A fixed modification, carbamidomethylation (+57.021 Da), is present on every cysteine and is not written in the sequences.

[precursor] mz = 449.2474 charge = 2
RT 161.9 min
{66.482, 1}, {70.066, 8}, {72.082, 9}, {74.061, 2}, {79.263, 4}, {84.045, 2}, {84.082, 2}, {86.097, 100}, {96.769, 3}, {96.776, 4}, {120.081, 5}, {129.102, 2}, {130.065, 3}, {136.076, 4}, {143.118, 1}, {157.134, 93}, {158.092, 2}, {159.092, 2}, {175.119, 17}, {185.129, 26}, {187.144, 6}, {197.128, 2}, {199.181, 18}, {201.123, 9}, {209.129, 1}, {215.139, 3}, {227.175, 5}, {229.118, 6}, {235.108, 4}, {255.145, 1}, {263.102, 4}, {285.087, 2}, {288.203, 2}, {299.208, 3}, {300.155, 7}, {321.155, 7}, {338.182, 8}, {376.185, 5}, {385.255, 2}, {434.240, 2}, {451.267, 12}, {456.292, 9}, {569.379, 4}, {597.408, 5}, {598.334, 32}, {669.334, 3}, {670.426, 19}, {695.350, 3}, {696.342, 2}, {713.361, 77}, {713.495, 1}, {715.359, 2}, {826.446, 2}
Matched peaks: imm(L/I) 86.097, imm(F) 120.081, imm(Y) 136.076, a2 157.134, y1-NH3 158.092, y1 175.119, b2 185.129, internal LD-CO 201.123, internal LD 229.118, internal DF-CO 235.108, internal DF 263.102, b3 300.155, y2-NH3 321.155, y2 338.182, internal LDF 376.185, y3-NH3 434.240, y3 451.267, y4 598.334, y5-H2O 695.350, y5-NH3 696.342, y5 713.361, y6 826.446
Candidates: {"ALDFLYR": 0.99}
Mods: none | Molecular formula: C43H64N10O11 | Bonds covered: 6 of 6 | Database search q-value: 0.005 | Neutral mass: 896.480 Da | Specificity: one end was not made by the enzyme | Residues the ladder does not order: none

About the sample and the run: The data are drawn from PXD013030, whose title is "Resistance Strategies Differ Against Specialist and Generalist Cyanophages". Conditions of this sample: organism: Synechococcus; treatment: cyanophage infection. The peptides result from digestion with trypsin. Setup: Q Exactive, HCD.